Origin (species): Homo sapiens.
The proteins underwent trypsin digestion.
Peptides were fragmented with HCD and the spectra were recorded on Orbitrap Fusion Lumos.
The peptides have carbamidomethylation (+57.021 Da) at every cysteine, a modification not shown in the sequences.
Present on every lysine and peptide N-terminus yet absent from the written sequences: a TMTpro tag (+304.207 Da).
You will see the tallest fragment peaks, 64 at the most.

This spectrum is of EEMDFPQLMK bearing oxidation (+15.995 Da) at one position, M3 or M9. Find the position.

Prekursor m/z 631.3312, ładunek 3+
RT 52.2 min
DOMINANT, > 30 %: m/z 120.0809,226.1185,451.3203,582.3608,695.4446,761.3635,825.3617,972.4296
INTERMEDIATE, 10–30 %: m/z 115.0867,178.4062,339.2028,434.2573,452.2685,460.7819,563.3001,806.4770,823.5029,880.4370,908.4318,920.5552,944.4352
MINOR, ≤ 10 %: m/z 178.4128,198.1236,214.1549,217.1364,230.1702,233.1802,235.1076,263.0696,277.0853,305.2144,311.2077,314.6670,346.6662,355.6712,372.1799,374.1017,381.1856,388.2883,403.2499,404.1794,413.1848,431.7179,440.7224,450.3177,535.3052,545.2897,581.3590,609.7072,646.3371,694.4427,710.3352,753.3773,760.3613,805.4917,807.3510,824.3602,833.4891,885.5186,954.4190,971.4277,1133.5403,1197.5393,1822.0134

The evidence from y2 at 582.3608, b4 at 825.3617 and b5 at 972.4296 fits M3 and not M9. Modification site M3, peptide EEM(ox)DFPQLMK.

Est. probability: 99%
Fragment ions: 120.0809 -> imm. F, 198.1236 -> int PQ-CO, 226.1185 -> int PQ, 263.0696 -> int M(ox)D, 277.0853 -> int EM(ox), 305.2144 -> cleaved tag, 339.2028 -> int PQL, 434.2573 -> b1, 451.3203 -> y1, 452.2685 -> y5-NH3^2+, 460.7819 -> y5^2+, 535.3052 -> a2, 545.2897 -> b2-H2O, 563.3001 -> b2, 582.3608 -> y2, 646.3371 -> b3-CH4SO, 695.4446 -> y3, 710.3352 -> b3, 761.3635 -> b4-CH4SO, 805.4917 -> y4-H2O, 806.4770 -> y4-NH3, 807.3510 -> b4-H2O, 823.5029 -> y4, 825.3617 -> b4, 908.4318 -> b5-CH4SO, 920.5552 -> y5, 944.4352 -> a5, 954.4190 -> b5-H2O, 972.4296 -> b5, 1133.5403 -> b7-CH4SO, 1197.5393 -> b7